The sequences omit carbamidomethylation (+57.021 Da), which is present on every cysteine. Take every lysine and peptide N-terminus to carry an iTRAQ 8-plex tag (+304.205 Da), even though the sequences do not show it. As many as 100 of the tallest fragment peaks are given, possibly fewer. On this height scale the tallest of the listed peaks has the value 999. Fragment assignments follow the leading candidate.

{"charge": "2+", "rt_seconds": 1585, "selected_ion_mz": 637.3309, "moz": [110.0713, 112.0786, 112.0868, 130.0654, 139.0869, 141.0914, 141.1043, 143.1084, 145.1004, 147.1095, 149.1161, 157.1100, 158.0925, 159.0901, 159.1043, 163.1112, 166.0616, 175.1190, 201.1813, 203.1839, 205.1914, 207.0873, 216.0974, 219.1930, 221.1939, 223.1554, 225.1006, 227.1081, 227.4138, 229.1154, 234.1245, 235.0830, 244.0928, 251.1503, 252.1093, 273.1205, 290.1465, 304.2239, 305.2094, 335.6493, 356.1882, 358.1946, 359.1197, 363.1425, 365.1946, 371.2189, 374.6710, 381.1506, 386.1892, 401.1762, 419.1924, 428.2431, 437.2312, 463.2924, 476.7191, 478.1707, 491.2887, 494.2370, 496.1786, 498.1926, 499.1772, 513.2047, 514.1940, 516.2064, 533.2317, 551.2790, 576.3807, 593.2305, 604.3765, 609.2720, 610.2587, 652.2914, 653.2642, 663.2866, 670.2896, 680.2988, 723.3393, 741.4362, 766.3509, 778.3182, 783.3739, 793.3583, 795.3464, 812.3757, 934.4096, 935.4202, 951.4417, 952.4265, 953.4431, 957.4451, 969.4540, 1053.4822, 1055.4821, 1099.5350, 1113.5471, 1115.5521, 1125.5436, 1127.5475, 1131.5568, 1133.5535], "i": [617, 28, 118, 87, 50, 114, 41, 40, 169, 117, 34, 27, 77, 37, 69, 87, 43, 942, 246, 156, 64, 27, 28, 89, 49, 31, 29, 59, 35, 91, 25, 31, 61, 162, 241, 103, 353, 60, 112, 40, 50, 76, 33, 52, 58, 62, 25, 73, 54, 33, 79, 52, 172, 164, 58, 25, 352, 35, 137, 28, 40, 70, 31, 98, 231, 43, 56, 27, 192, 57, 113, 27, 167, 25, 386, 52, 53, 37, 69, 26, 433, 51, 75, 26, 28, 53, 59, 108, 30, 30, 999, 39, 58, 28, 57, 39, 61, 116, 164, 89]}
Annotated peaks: immonium H (110.0713); immonium R-NH3 (112.0868); y1-H2O (157.1100); y1-NH3 (158.0925); immonium W (159.0901); y1 (175.1190); NE-CO internal (216.0974); LH-CO internal (223.1554); NE internal (244.0928); LH internal (251.1503); HN internal (252.1093); y2-NH3 (273.1205); y2 (290.1465); y5++ (335.6493); NED internal (359.1197); HNE-H2O internal (363.1425); LHN internal (365.1946); HNE internal (381.1506); y3-H2O (401.1762); y3 (419.1924); b4++ (428.2431); a1 (463.2924); b1 (491.2887); LHNE internal (494.2370); HNED internal (496.1786); y4-NH3 (516.2064); y4 (533.2317); a2 (576.3807); b2 (604.3765); y5-NH3 (653.2642); y5 (670.2896); b3 (741.4362); y6-NH3 (766.3509); y6 (783.3739)
ID: WLHNEDR
Estimated probability: 99%
Theoretical neutral mass: 1272.6518 Da | Precursor mass error: -3.6 ppm | Intensity explained: 52% | From protein: Transaldolase (TALDO1, A0A452E613) | Residues: 242-248 | Species: Capra hircus

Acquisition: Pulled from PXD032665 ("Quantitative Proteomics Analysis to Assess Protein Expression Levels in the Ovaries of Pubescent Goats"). Derived from Capra hircus. Recorded for this sample: strain: Anhui white goat; material: ovary; itraq mix: prepubertal and pubertal ovaries. Peptides were generated by digestion with trypsin. Instrument: Q Exactive HF.